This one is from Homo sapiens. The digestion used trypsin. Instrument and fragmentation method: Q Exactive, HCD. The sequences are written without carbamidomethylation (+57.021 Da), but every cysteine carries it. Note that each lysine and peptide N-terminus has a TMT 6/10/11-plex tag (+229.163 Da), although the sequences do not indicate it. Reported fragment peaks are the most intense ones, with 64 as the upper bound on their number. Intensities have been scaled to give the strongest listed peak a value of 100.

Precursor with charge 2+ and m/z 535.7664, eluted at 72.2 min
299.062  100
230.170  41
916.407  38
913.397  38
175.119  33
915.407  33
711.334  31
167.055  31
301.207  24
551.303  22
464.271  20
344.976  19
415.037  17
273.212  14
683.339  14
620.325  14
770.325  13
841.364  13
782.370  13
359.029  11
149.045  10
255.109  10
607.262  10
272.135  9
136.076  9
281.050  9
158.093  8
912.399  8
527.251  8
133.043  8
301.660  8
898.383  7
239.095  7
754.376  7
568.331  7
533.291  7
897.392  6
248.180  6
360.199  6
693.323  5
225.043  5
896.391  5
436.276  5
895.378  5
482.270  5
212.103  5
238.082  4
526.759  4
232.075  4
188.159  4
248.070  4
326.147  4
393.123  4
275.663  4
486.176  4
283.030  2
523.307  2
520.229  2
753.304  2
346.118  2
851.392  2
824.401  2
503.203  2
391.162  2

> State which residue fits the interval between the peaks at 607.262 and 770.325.
Measured gap 163.063 versus residue mass 163.063: a match to tyrosine (Y).

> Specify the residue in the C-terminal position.
R (arginine).

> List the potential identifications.
AYSCANR
Chance of being right: 99%

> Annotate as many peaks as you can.
175.119 y1 +R, 360.199 y3 +AN, 520.229 y4 +C, 607.262 y5 +S, 770.325 y6 +Y, 301.207 b1 +A, 464.271 b2 +Y, 551.303 b3 +S, 711.334 b4 +C, 782.370 b5 +A, 158.093 y1-NH3, 272.135 y2-NH3, 503.203 y4-NH3, 753.304 y6-NH3, 533.291 b3-H2O, 693.323 b4-H2O, 273.212 a1, 436.276 a2, 523.307 a3, 683.339 a4, 754.376 a5, 526.759 parent-H2O++, 527.251 parent-NH3++, 346.118 int(CAN), 133.043 C(cam) immonium, 136.076 Y immonium, 230.170 intact tag

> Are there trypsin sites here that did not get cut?
None present.

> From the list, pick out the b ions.
b1, b2, b3, b4 and b5.

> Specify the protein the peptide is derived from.
Collagen alpha-1(XV) chain (COL15A1, P39059), residues 1366 to 1372.

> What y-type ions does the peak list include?
y1, y3, y4, y5 and y6.